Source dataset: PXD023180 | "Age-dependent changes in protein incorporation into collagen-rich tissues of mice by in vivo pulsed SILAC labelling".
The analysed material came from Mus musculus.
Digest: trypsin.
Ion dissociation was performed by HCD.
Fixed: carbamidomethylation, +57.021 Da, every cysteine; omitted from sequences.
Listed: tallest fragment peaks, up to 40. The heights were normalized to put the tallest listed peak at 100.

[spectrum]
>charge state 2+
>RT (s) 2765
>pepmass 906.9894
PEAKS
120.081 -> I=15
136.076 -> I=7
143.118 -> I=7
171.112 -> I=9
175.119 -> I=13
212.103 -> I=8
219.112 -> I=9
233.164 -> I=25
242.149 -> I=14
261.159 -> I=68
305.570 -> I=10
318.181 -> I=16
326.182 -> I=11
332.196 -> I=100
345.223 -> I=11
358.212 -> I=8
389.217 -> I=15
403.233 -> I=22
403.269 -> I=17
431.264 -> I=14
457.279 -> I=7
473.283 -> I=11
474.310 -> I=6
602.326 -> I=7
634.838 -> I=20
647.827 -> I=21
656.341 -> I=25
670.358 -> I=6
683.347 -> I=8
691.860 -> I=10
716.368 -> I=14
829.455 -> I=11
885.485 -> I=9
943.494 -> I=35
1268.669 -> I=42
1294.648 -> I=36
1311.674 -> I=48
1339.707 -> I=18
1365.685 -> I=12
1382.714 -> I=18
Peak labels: 332.196 b3, 261.159 b2, 1311.674 y11, 1294.648 y11-NH3, 943.494 y8, 656.341 y11 2+, 233.164 a2, 647.827 y11-NH3 2+, 1382.714 y12, 403.269 a4, 318.181 FAV internal, 389.217 FAVA internal, 120.081 imm. F, 716.368 y6, 242.149 AVA internal, 431.264 b4, 175.119 y1, 1365.685 y12-NH3, 473.283 y4, 829.455 y7, 345.223 y3, 691.860 y12 2+, 171.112 AV internal, 219.112 FA internal, 212.103 PN internal, 683.347 y12-NH3 2+, 143.118 AV-CO internal, 602.326 y5
Proposed peptides:
#1 LFAVAPNR[Deamidated]NLNEQGLR: highly likely
Molecular formula: C79H129N25O24
Monoisotopic mass: 1811.9642 Da
Share of listed intensity explained: 78%
Bonds covered: 11 of 15
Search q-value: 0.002
Precursor neutral mass: 1811.964 Da
Stretches of unproven order: L1-F2, P6-R8, G14-L15